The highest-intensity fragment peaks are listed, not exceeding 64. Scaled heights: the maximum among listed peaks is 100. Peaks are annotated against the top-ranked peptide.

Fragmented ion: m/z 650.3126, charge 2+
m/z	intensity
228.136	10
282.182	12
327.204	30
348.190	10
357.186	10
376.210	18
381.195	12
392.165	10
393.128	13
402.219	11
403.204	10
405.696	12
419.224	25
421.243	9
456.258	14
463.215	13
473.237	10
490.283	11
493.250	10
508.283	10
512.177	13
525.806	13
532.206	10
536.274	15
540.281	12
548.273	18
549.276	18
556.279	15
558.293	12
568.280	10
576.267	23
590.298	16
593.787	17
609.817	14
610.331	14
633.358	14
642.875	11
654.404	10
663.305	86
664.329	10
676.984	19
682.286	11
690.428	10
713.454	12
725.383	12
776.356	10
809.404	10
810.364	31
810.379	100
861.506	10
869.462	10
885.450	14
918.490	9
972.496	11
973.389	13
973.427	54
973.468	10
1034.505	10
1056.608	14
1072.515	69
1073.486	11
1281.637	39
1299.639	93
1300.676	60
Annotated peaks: [(228.136, "b2"), (327.204, "b3"), (348.190, "y4"), (419.224, "y5"), (473.237, "b4-NH3"), (548.273, "y6"), (593.787, "y11²⁺"), (663.305, "y7"), (810.364, "y8"), (973.427, "y9"), (1072.515, "y10"), (1299.639, "p")]
Leading candidate: INVYFN(deam)EASGGK
Chance of being right: 99%
Precursor mass error: -2.8 ppm
Matched intensity: 36%
Protein match: Tubulin beta-9 chain (TUBB9, P29517)
Order not fixed by the main ion series: S9-K12

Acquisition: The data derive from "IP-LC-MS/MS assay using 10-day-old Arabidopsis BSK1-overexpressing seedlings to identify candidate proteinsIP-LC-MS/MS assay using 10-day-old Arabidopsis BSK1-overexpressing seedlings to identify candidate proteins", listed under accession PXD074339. The sample was obtained from Arabidopsis thaliana. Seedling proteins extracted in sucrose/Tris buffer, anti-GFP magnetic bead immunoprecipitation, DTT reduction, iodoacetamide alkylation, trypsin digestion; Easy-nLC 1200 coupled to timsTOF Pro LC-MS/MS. Sample conditions: material: seedlings; time: 10 days; extract: anti-GFP immunoprecipitation. Digestion: trypsin. The mass spectrometer used was timsTOF Pro, with CID as the fragmentation method.